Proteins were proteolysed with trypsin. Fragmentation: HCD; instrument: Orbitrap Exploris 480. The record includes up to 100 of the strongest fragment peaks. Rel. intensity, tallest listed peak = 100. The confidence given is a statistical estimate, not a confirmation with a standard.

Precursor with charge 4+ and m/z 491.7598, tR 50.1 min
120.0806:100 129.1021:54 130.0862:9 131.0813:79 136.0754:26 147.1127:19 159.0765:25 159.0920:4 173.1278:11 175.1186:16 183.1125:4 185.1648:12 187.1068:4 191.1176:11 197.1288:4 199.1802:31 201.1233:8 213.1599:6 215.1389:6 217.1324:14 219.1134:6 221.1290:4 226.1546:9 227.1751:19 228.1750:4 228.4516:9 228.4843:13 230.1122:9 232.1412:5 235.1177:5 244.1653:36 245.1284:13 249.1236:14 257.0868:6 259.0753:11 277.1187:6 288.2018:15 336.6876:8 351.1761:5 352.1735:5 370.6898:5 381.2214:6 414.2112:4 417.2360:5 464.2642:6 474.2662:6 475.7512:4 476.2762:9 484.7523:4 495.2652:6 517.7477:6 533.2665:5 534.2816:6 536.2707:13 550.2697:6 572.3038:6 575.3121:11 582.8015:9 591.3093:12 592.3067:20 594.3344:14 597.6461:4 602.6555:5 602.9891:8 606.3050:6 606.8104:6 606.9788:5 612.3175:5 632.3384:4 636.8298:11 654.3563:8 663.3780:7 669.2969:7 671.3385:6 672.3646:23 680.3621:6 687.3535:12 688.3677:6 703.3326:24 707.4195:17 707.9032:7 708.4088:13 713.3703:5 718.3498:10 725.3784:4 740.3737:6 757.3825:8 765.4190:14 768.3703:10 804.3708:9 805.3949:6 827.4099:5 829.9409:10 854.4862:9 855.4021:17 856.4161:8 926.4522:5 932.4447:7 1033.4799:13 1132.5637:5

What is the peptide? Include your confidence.
SAFEDGLRHPFIVNHPK, 99%

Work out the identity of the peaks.
147.1127,y1
244.1653,y2
381.2214,y3
191.1176,y3^2
495.2652,y4
594.3344,y5
707.4195,y6
854.4862,y7
476.2762,y8^2
707.9032,y12^2
765.4190,y13^2
829.9409,y14^2
602.6555,y15^3
159.0765,b2
129.1021,y1-H2O
130.0862,y1-NH3
226.1546,y2-H2O
131.0813,a2
351.1761,int VNH
464.2642,int IVNH
120.0806,imm F
602.9891,y15^3 isotope
708.4088,y12^2 isotope

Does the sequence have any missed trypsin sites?
The count is 1, after R8.

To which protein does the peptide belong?
Double-stranded RNA-specific adenosine deaminase (ADAR, P55265), residues 1089 to 1105.

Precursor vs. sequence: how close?
The calculated m/z equals 491.7589; accordingly, the error equals +1.9 ppm.

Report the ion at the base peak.
The peak at m/z 120.0806 comes from imm F, that is, the immonium ion of phenylalanine.